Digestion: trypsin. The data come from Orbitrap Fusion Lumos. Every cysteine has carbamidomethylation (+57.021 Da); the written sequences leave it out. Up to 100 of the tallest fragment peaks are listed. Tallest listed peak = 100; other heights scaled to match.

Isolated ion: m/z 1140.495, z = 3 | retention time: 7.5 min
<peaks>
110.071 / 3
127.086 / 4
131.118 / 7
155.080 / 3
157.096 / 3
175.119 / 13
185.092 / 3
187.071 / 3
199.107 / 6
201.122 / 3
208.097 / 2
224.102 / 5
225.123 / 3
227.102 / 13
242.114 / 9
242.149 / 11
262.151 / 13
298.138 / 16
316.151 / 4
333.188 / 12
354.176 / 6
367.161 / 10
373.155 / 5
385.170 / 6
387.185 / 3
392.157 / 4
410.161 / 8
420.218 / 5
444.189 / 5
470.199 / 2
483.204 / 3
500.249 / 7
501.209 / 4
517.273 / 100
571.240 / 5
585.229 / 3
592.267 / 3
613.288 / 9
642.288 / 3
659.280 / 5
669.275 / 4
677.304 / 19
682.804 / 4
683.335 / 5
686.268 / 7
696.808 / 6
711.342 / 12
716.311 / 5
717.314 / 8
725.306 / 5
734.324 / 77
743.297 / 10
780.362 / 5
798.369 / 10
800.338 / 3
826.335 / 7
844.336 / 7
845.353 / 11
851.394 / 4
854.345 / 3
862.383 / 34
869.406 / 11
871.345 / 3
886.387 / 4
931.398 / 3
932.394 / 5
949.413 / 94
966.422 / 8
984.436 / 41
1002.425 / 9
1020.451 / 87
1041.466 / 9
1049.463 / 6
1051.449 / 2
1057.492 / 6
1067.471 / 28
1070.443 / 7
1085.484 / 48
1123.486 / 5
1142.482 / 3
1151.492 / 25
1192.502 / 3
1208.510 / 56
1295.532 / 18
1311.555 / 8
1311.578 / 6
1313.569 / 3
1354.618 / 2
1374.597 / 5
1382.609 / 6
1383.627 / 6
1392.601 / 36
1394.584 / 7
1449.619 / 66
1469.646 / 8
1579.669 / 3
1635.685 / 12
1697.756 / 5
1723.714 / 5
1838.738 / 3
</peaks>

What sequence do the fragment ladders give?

Precursor record: m/z 1140.495 | charge 3+ | neutral mass 3418.463 Da.

Reading the y ions from the C-terminus, with water plus a proton (19.018) as the start:
y1 175.119: +156.101 = R
y2 262.151: +87.032 = S
y3 333.188: +71.037 = A
y4 420.218: +87.030 = S
y5 517.273: +97.055 = P
y6 677.304: +160.031 = C(+57.02)
y7 734.324: +57.020 = G
y8 862.383: +128.059 = Q
y9 949.413: +87.030 = S
y10 1020.451: +71.038 = A
y11 1151.492: +131.041 = M
y12 1208.510: +57.018 = G
y13 1295.532: +87.022 = S
y14 1392.601: +97.069 = P
y15 1449.619: +57.018 = G
y 1635.685: +186.066 = tentatively W, or A + D, or E + G, order unknown
Delta mass, final y ion to intact peptide (MH+): 1783.79 = a stretch that the mass alone does not identify

b ladder as read from the N-terminus, with a proton (1.007) as the base:
b2 242.149: +241.142 = tentatively L/I + Q, order unknown
b 711.342: +469.193 = a stretch that the mass alone does not identify
b 798.369: +87.027 = S
b 869.406: +71.037 = A
b 984.436: +115.030 = D
b 1085.484: +101.048 = T
b 1311.578: +226.094 = tentatively E + P, order unknown
b 1382.609: +71.031 = A
b 1469.646: +87.037 = S
b 1697.756: +228.110 = tentatively D + L/I, or E + V, or M + P, order unknown

Between the cleavages of b 1697.756 and y 1635.685, by the precursor mass: 87.04 = S

That gives {241.142}{469.193}SADT{226.094}AS{228.110}S{186.066}GPSGMASQGCPSASR; these steps do not settle the rest.

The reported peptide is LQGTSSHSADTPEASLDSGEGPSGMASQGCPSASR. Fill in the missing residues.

241.142 Da is LQ, whose residues add up to 241.143.
469.193 Da is GTSSH, whose residues add up to 469.192.
226.094 Da is PE, whose residues add up to 226.095.
228.110 Da is LD, whose residues add up to 228.111.
186.066 Da is GE, whose residues add up to 186.064.
Calculated mass 3418.464 Da; observed 3418.463 Da.

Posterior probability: 99%
Matched peaks:
m/z 110.071: Imm-H
m/z 127.086: internal GP-CO
m/z 155.080: internal GP
m/z 157.096: internal PS-CO
m/z 175.119: y1
m/z 185.092: internal PS
m/z 187.071: internal AD
m/z 199.107: internal TP
m/z 201.122: internal SL
m/z 224.102: internal GPS-H2O
m/z 225.123: b2-NH3
m/z 227.102: internal PE
m/z 242.114: internal GPS
m/z 242.149: b2
m/z 262.151: y2
m/z 298.138: internal PEA
m/z 316.151: internal SLD
m/z 333.188: y3
m/z 373.155: internal PSGM
m/z 385.170: internal ADTP
m/z 387.185: internal ASLD
m/z 420.218: y4
m/z 444.189: internal PSGMA
m/z 500.249: y5-NH3
m/z 517.273: y5
m/z 677.304: y6
m/z 682.804: b14-H2O++
m/z 696.808: y14++
m/z 711.342: b7
m/z 716.311: y7-H2O
m/z 725.306: y15++
m/z 734.324: y7
m/z 780.362: b8-H2O
m/z 798.369: b8
m/z 845.353: y8-NH3
m/z 851.394: b9-H2O
m/z 862.383: y8
m/z 869.406: b9
m/z 931.398: y9-H2O
m/z 932.394: y9-NH3
m/z 949.413: y9
m/z 966.422: b10-H2O
m/z 984.436: b10
m/z 1020.451: y10
m/z 1057.492: a11
m/z 1067.471: b11-H2O
m/z 1085.484: b11
m/z 1151.492: y11
m/z 1208.510: y12
m/z 1295.532: y13
m/z 1311.555: y27++
m/z 1311.578: b13
m/z 1354.618: a14
m/z 1374.597: y14-H2O
m/z 1382.609: b14
m/z 1392.601: y14
m/z 1449.619: y15
m/z 1469.646: b15
m/z 1579.669: b33++
m/z 1635.685: y17
m/z 1697.756: b17